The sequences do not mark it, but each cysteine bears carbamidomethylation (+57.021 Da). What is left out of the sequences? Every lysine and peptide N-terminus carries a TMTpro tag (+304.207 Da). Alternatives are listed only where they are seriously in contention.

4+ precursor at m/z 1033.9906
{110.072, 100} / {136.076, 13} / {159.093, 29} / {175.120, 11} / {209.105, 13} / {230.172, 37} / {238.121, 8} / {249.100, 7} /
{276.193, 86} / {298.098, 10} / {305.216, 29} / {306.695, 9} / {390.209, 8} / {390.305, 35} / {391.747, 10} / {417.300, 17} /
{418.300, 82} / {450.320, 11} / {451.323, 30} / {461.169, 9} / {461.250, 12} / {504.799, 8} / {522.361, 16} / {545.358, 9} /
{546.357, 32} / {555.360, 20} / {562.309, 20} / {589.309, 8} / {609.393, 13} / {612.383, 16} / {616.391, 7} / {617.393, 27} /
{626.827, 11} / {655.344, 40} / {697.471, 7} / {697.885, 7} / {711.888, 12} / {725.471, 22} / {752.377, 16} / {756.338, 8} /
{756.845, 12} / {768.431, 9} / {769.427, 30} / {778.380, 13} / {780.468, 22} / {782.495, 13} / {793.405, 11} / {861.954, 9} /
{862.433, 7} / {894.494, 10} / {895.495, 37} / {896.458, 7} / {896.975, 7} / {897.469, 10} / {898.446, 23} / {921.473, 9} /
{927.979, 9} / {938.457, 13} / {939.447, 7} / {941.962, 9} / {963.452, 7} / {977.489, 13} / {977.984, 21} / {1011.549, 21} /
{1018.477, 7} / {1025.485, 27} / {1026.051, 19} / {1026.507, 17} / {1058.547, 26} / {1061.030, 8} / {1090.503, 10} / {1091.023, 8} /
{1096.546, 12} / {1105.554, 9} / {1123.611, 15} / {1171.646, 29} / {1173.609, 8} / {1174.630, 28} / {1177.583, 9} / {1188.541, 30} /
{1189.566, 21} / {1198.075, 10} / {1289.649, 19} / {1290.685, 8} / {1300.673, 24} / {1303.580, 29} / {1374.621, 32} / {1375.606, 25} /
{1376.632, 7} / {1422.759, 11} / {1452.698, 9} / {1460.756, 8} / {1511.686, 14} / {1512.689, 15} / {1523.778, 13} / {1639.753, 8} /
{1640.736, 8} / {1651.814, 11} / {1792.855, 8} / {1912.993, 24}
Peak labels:
* 110.072 = imm. H
* 136.076 = imm. Y
* 159.093 = imm. W
* 175.120 = y1
* 209.105 = internal HA
* 298.098 = internal HC
* 305.216 = tag ion
* 306.695 = b3²⁺
* 390.209 = y4
* 390.305 = a1
* 391.747 = b5²⁺
* 418.300 = b1
* 461.250 = y5
* 504.799 = b7²⁺
* 555.360 = b2
* 562.309 = b8²⁺
* 589.309 = y6
* 612.383 = b3
* 626.827 = b9²⁺
* 655.344 = b10²⁺
* 697.471 = a4
* 711.888 = b11²⁺
* 725.471 = b4
* 752.377 = y7
* 756.338 = y13²⁺
* 756.845 = y13²⁺ iso1
* 782.495 = b5
* 793.405 = b12²⁺
* 861.954 = b13²⁺
* 938.457 = y8
* 941.962 = b14²⁺
* 977.489 = b15²⁺
* 977.984 = b15²⁺ iso1
* 1025.485 = y9
* 1090.503 = y19²⁺
* 1123.611 = b8
* 1188.541 = y10
* 1198.075 = b19²⁺
* 1303.580 = y11
* 1374.621 = y12
* 1422.759 = b11
* 1511.686 = y13
* 1512.689 = y13 iso1
* 1639.753 = y14
Interpretation: LHGLGPEDEGIYHCAPSAWVQHADYSWYQAGSAR (confidence 0.99)
Formula: C179[13C]7H263N49[15N]2O55S
From protein: Immunoglobulin superfamily member 8 (Igsf8, Q8R366)
Residues: 529-562
Organism: Mus musculus
Neutral mass: 4131.933 Da
Order not shown by the fragments: P6-E7, P16-W19, G31-A33

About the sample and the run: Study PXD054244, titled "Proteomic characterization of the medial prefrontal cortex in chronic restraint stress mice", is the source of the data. This one is from Mus musculus. Sample details: material: medial prefrontal cortex. Digestion was done with trypsin. Instrument = Orbitrap Fusion Lumos.